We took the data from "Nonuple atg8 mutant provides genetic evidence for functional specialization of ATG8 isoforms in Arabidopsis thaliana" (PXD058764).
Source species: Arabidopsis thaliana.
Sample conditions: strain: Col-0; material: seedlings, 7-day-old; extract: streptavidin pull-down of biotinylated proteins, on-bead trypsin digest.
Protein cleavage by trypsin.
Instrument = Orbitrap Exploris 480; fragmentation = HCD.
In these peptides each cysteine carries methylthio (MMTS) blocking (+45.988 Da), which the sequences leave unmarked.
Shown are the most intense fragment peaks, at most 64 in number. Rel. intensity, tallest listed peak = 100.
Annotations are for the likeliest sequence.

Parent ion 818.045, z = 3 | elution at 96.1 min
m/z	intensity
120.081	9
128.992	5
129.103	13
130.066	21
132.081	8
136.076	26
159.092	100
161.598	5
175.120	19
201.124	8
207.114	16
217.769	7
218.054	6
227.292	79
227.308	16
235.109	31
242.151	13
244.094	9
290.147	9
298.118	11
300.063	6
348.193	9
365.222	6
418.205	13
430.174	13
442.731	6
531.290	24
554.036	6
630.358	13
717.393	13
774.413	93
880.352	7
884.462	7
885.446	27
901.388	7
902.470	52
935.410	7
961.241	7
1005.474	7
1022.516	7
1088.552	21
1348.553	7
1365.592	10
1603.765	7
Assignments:
175.120 → y1 +R
290.147 → y2 +D
418.205 → y3 +Q
531.290 → y4 +L
630.358 → y5 +V
717.393 → y6 +S
774.413 → y7 +G
902.470 → y8 +Q
1088.552 → y9 +W
235.109 → b2 +AY
348.193 → b3 +L
935.410 → b8
884.462 → y8-H2O
885.446 → y8-NH3
442.731 → y8-H2O++
207.114 → a2
242.151 → LQ internal
244.094 → EN internal
430.174 → EWN internal
136.076 → Y immonium
159.092 → W immonium
Putative peptide: AYLQENSEWNEWQGSVLQDR
Certainty: secure
Other candidates: n/a
Modified residues: none
Calculated monoisotopic mass: 2451.1091 Da
Explained intensity: 66%
Cleavages seen: 12 of 19
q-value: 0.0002
Observed mass: 2451.113 Da